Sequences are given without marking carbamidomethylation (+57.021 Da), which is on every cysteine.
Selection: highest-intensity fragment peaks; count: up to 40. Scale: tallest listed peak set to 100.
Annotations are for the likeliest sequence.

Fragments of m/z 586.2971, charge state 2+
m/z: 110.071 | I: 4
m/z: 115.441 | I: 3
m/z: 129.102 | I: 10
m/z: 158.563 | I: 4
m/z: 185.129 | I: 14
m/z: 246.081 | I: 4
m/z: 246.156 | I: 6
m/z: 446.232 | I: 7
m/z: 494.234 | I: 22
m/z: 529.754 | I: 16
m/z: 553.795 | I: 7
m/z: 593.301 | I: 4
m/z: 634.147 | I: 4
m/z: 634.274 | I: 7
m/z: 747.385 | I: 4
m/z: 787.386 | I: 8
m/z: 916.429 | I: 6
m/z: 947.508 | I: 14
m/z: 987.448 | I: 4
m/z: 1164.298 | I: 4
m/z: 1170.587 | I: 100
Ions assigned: 246.156: y2 | 446.232: y4 | 593.301: y5 | 787.386: y7 | 916.429: y8 | 987.448: y9 | 494.234: y9^2 | 529.754: y10^2 | 185.129: b2 | 110.071: Imm-H
Possible sequences:
* LAAEGHFAEAR | 99%
Mods: none
Elemental formula: C51H78N16O16
Precursor mass error: +1.3 ppm
Intensity explained: 37%
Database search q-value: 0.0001
Organism: Escherichia coli
Neutral mass: 1170.580 Da
Stretches of unproven order: G5-H6, A8-E9, A10-R11

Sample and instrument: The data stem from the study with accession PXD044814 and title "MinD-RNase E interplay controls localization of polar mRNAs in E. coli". Derived from Escherichia coli. Sample details: strain: chi1488 (minicell-producing); material: minicells (cell poles); extract: anti-GFP pull-down of MS2-GFP-bound RNA, on-bead tryptic digest. Digestion protease: trypsin. The experiment used Q Exactive Plus as its mass spectrometer. Charge deconvolution was applied to those fragments whose charge was readable.